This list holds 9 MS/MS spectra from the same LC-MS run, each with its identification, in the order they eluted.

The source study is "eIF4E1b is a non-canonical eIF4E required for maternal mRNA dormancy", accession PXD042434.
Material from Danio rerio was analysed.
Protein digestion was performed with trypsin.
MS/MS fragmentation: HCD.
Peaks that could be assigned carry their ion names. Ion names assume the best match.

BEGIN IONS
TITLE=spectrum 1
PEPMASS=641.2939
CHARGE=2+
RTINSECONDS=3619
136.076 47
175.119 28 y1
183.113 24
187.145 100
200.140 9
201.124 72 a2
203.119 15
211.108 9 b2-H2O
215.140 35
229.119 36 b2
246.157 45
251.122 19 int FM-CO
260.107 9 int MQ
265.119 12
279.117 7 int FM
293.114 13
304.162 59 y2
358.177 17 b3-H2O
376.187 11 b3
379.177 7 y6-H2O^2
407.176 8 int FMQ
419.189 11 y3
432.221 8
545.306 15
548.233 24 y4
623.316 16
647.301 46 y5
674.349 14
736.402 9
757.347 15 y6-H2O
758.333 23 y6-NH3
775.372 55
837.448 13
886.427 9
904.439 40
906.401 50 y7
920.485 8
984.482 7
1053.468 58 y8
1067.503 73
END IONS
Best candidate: EVFMQVEDER
How sure: firm, 99%
Other candidates: none found
Mods: none | Elemental formula: C54H84N14O20S | Error: +2.0 ppm

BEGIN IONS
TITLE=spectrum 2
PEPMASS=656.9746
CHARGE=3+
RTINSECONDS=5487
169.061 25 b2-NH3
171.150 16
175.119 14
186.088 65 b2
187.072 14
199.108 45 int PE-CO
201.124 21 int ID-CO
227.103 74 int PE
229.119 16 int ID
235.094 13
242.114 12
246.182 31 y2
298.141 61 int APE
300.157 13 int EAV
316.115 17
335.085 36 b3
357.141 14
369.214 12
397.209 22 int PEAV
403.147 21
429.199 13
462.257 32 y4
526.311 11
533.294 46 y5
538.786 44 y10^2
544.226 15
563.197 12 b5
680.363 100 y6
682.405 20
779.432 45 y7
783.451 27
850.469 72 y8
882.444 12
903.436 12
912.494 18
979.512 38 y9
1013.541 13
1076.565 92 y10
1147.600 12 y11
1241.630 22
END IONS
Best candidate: ANC[+45.9877]IDSTAAPEAVFASEVK
How sure: good, 90%
Other candidates: none found

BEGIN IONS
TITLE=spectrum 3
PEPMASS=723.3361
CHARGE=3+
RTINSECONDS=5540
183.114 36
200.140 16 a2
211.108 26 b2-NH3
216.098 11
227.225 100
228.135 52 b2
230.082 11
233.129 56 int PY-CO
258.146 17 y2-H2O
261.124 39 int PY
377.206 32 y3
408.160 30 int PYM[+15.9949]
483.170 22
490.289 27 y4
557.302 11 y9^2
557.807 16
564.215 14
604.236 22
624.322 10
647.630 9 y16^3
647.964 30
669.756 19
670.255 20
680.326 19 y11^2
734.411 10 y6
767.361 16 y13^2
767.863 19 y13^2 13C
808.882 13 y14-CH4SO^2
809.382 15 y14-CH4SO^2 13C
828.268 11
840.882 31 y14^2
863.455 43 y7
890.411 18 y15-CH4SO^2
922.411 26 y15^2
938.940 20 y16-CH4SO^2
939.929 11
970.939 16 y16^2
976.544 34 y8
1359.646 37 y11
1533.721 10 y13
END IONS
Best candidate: INPYM[+15.9949]SSPC[+45.9877]HIEMILTEK
How sure: good, 90%
Other candidates: none found

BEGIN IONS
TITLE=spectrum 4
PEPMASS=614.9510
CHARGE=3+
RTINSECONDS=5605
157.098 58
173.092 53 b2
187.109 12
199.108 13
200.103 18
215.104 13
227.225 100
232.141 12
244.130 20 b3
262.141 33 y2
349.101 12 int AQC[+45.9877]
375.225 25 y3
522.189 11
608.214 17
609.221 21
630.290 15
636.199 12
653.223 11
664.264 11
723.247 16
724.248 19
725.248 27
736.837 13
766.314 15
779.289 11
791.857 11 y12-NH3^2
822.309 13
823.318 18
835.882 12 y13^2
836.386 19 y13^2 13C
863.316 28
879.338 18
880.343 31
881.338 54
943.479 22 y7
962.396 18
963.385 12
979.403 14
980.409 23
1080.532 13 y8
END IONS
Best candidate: TAAQC[+45.9877]LEHYEYLLDK
How sure: good, 90%
Other candidates: none found

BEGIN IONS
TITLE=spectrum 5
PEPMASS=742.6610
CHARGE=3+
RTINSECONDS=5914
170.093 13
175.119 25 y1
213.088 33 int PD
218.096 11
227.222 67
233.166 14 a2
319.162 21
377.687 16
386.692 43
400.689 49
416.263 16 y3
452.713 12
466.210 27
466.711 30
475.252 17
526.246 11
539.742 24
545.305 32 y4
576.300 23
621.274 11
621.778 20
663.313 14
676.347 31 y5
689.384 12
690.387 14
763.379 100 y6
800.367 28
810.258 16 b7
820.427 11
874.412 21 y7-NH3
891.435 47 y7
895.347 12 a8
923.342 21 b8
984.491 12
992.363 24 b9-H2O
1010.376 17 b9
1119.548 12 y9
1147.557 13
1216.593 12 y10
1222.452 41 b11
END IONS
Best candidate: IFC[+45.9877]C[+45.9877]HGGLSPDLQSMEQIR
How sure: good, 90%
Other candidates: none found
Likely co-fragmented peptide: EERTFHMFYYMLTGVGDK, charge 3, m/z 742.01; its peaks: y3 319.162, y5 475.252, y6 576.300, b5 663.313, y7 689.384, b6 800.367, y8 820.427

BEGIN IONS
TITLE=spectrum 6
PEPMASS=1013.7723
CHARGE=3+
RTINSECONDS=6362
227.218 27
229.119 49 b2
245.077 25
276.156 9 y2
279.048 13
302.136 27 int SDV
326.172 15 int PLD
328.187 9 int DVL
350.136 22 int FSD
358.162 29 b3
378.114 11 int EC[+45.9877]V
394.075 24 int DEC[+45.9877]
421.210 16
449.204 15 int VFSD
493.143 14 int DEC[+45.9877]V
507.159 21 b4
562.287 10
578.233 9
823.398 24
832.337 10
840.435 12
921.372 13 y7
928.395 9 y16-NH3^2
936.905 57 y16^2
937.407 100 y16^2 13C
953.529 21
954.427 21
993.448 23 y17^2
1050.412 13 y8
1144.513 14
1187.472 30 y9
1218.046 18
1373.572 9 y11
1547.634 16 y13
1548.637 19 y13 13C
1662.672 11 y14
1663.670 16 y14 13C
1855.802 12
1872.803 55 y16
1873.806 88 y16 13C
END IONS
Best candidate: LDEC[+45.9877]VFSDVLPLDSSSVHEEEEEEEK
How sure: good, 90%
Other candidates: none found

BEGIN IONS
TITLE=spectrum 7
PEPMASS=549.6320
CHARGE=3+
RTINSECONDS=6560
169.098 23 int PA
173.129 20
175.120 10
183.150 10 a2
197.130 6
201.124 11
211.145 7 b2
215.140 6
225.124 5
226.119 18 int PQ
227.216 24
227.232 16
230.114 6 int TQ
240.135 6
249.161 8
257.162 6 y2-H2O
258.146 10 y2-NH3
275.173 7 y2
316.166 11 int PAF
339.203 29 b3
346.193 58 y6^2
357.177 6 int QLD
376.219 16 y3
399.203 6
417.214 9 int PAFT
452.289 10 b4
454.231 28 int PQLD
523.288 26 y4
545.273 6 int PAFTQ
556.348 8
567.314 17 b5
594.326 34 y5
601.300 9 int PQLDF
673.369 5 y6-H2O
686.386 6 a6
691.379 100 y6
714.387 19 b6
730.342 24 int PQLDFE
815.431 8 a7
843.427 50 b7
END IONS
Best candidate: IPQLDFEIPAFTQK
How sure: firm, 99%
Other candidates: none found
Mods: none | Elemental formula: C78H119N17O22 | Error: +1.6 ppm

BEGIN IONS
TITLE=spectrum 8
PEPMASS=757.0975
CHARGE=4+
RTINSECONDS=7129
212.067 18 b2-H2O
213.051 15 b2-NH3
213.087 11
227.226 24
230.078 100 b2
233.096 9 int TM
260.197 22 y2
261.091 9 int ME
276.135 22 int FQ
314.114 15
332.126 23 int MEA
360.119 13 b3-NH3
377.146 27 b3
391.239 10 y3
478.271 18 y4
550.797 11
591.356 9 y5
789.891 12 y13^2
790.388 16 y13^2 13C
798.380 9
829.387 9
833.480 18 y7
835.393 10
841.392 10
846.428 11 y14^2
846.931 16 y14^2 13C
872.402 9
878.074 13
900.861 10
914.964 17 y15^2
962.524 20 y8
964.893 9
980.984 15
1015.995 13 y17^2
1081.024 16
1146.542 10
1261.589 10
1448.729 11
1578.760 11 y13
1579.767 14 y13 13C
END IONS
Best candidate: DNFQETMEAMHIMSFNHEEILSMLK
How sure: firm, 99%
Other candidates: none found
Mods: none | Elemental formula: C130H201N33O42S4 | Error: +3.9 ppm

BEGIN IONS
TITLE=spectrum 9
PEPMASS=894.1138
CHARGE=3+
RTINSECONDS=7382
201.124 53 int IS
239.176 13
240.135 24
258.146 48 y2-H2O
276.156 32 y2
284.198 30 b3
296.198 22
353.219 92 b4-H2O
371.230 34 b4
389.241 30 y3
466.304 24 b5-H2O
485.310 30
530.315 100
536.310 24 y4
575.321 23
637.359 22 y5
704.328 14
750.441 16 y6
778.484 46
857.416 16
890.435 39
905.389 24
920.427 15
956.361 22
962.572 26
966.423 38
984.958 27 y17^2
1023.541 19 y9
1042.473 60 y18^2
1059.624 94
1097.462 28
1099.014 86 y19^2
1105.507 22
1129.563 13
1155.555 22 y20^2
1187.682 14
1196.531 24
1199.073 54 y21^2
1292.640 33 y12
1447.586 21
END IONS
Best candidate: GIISILDEEC[+45.9877]LRPGDASDITFLEK
How sure: good, 90%
Other candidates: none found